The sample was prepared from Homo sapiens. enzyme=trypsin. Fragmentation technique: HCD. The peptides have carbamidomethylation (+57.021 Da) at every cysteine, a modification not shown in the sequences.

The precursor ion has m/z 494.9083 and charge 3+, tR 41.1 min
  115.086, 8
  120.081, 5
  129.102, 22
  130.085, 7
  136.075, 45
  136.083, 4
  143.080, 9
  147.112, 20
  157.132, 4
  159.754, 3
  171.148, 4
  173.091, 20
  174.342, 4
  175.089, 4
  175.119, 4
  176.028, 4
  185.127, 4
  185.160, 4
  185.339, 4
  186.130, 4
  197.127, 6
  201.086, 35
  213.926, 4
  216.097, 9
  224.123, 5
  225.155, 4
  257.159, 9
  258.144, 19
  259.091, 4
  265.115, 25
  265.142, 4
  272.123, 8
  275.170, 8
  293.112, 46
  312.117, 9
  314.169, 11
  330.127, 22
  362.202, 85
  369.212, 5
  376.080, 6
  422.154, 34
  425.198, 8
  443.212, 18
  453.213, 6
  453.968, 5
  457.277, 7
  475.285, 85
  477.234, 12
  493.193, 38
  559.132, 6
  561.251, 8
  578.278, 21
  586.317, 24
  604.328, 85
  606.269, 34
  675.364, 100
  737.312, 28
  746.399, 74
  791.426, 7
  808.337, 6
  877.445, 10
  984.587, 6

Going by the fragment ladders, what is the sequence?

In neutral form, the 3+ precursor at m/z 494.9083 has a mass of 1481.703 Da.

From a start of water plus a proton (19.018), the y ions read from the C-terminal end:
y1 147.112: +128.094 = K
y2 275.170: +128.058 = Q
y3 362.202: +87.032 = S
y4 475.285: +113.083 = L/I
y5 604.328: +129.043 = E
y6 675.364: +71.036 = A
y7 746.399: +71.035 = A
y8 877.445: +131.046 = M
Last y -> MH+ (whole peptide): 605.27 = a stretch that the mass alone does not identify

b ions: N-terminus first, starting mass one proton (1.007):
b2 293.112: +292.105 = possibly E + Y
b3 422.154: +129.042 = E
b4 493.193: +71.039 = A
b5 606.269: +113.076 = L/I
b6 737.312: +131.043 = M

Combined: <292.105>EALMAAELSQK. These steps give only the mass of each gap. Read L as L or I.

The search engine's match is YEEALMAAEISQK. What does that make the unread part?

The gap of 292.105 is YE, calculated 292.106.
Calculated mass 1481.707 Da; observed 1481.703 Da.

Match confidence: almost certain, 99%
Identified fragments: 115.086 -> int(AA-28); 129.102 -> y1-18; 130.085 -> y1-17; 136.075 -> Imm-Y; 143.080 -> int(AA); 147.112 -> y1; 157.132 -> int(AL-28); 173.091 -> y3-17(2+); 185.127 -> int(AL); 201.086 -> int(EA); 216.097 -> int(SQ); 257.159 -> y2-18; 258.144 -> y2-17; 259.091 -> int(EE); 265.115 -> a2; 272.123 -> int(AAE); 275.170 -> y2; 293.112 -> b2; 312.117 -> int(EEA-18); 314.169 -> int(EAL); 330.127 -> int(EEA); 362.202 -> y3; 422.154 -> b3; 443.212 -> int(EEAL); 457.277 -> y4-18; 475.285 -> y4; 493.193 -> b4; 578.278 -> a5; 586.317 -> y5-18; 604.328 -> y5; 606.269 -> b5; 675.364 -> y6; 737.312 -> b6; 746.399 -> y7; 877.445 -> y8